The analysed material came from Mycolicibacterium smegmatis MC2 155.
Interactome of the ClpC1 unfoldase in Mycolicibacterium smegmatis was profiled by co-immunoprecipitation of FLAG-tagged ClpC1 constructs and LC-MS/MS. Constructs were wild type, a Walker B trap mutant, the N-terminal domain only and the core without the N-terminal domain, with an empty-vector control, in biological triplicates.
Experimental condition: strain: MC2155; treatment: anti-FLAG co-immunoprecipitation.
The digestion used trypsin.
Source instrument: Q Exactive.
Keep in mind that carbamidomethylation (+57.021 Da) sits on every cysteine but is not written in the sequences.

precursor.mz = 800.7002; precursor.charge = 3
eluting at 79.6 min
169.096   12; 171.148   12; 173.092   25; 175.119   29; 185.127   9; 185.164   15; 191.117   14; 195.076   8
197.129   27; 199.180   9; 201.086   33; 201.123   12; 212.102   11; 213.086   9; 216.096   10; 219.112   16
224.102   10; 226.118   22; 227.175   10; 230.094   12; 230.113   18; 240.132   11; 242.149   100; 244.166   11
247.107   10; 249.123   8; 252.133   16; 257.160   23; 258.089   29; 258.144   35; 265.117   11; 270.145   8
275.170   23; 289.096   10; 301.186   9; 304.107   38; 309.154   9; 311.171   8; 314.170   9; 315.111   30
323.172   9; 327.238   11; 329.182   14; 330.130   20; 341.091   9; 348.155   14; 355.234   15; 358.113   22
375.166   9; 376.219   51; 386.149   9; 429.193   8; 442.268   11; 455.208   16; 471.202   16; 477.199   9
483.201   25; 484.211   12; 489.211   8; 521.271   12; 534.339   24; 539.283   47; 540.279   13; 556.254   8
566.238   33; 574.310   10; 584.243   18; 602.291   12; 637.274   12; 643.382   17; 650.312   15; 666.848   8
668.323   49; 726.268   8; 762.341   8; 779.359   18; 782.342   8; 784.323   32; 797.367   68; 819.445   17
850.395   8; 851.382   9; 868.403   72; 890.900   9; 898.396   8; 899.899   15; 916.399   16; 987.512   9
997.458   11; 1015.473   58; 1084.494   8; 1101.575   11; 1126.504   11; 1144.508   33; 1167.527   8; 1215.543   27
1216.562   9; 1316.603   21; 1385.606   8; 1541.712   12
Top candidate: GALLSCPCGPATAEFAEEYTQK - 0.99
Elemental formula: C103H158N26O36S2
Calculated mass: 2399.0773 Da
Precursor error: +0.6 ppm
Cleavages seen: 17 of 21
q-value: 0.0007
Labelled peaks: 169.10 [PA internal], 173.09 [AT internal], 185.13 [AL internal], 191.12 [FA-CO internal], 199.18 [LL-CO internal], 201.09 [AE internal], 201.12 [LS internal], 212.10 [TQ-H2O internal], 219.11 [FA internal], 226.12 [GPA internal], 227.18 [LL internal], 230.09 [CP-CO internal], 230.11 [TQ internal], 242.15 [b3], 247.11 [YT-H2O internal], 257.16 [y2-H2O], 258.09 [CP internal], 258.14 [y2-NH3], 265.12 [YT internal], 270.15 [y4++], 275.17 [y2], 315.11 [PCG internal], 327.24 [a4], 330.13 [AEE internal], 348.16 [AEF internal], 355.23 [b4], 376.22 [y3], 386.15 [CGPA internal], 442.27 [b5], 477.20 [EFAE internal], 483.20 [PCGPA internal], 521.27 [y4-H2O], 539.28 [y4], 602.29 [b6], 650.31 [y5-H2O], 668.32 [y5], 779.36 [y6-H2O], 797.37 [y6], 850.40 [y7-H2O], 851.38 [y15++], 868.40 [y7], 890.90 [y16-H2O++], 898.40 [b9-H2O], 899.90 [y16++], 916.40 [b9], 997.46 [y8-H2O], 1015.47 [y8], 1084.49 [b11], 1126.50 [y9-H2O], 1144.51 [y9], 1167.53 [b12-H2O], 1215.54 [y10], 1316.60 [y11], 1385.61 [b14], 1541.71 [y14]